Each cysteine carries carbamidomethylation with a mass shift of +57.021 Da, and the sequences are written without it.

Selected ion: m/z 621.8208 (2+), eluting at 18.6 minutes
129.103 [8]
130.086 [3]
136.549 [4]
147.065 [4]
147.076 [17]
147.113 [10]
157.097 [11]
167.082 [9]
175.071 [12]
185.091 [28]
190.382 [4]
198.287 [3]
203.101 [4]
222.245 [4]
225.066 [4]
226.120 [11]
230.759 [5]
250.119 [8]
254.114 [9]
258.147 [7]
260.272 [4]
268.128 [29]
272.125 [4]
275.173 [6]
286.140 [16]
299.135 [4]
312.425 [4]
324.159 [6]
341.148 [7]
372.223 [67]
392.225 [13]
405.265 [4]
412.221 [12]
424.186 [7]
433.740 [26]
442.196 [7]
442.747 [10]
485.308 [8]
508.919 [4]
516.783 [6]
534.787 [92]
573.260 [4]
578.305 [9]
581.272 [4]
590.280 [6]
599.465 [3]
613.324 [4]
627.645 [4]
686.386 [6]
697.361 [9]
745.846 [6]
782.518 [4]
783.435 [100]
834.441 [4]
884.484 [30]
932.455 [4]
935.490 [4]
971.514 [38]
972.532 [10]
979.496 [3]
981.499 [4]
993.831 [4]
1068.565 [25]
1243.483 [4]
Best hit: SSPSTPSNIPQK (firm)
Mods: none
Elemental formula: C52H87N15O20
Precursor mass error: +1.5 ppm
Matched intensity: 81%
Bonds covered: 10 of 11
Observed mass: 1241.627 Da
Order taken from the database: S7-N8
Peak annotations: 129.10 [y1-18]; 130.09 [y1-17]; 147.08 [a2]; 147.11 [y1]; 157.10 [internal SP-28]; 167.08 [internal SP-18]; 175.07 [b2]; 185.09 [internal SP]; 226.12 [internal PQ]; 254.11 [b3-18]; 258.15 [y2-17]; 268.13 [internal PST-18]; 272.13 [b3]; 275.17 [y2]; 286.14 [internal PST]; 299.14 [internal PSN]; 341.15 [b4-18]; 372.22 [y3]; 392.23 [y7^2+]; 412.22 [internal PSNI]; 433.74 [y8-18^2+]; 442.20 [b5-18]; 442.75 [y8^2+]; 485.31 [y4]; 534.79 [y10^2+]; 578.31 [y11^2+]; 686.39 [y6]; 783.44 [y7]; 884.48 [y8]; 971.51 [y9]; 1068.57 [y10]

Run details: The specimen is from Homo sapiens. Frag. method: HCD.